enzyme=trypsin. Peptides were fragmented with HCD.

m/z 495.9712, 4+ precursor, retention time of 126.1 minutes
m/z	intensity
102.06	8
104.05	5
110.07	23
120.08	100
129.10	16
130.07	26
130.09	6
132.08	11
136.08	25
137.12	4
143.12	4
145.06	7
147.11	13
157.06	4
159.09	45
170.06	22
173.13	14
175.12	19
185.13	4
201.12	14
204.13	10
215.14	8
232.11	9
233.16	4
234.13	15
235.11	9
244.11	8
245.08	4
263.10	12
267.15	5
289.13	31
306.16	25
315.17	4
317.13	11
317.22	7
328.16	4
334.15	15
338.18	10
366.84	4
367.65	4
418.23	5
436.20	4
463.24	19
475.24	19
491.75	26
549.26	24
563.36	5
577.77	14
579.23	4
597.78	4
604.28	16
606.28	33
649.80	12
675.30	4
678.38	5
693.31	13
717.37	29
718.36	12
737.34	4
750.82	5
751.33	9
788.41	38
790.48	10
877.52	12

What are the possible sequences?
WFFDSSGGN(deam)GHALEHYR, probability 0.99

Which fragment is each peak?
* 175.12 = y1
* 338.18 = y2
* 475.24 = y3
* 604.28 = y4
* 717.37 = y5
* 788.41 = y6
* 463.24 = y7^2
* 491.75 = y8^2
* 328.16 = y8^3
* 549.26 = y9^2
* 577.77 = y10^2
* 606.28 = y11^2
* 649.80 = y12^2
* 693.31 = y13^2
* 750.82 = y14^2
* 334.15 = b2
* 597.78 = y11-NH3^2
* 306.16 = a2
* 145.06 = int. SG
* 185.13 = int. AL
* 235.11 = int. FD-CO
* 263.10 = int. FD
* 102.06 = imm. E
* 110.07 = imm. H
* 120.08 = imm. F
* 136.08 = imm. Y
* 159.09 = imm. W

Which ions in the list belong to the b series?
b2.

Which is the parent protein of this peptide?
Ubiquitin carboxyl-terminal hydrolase 13 (USP13, Q92995), residues 234 to 250.

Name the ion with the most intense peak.
It is imm. F at m/z 120.08: the immonium ion of phenylalanine.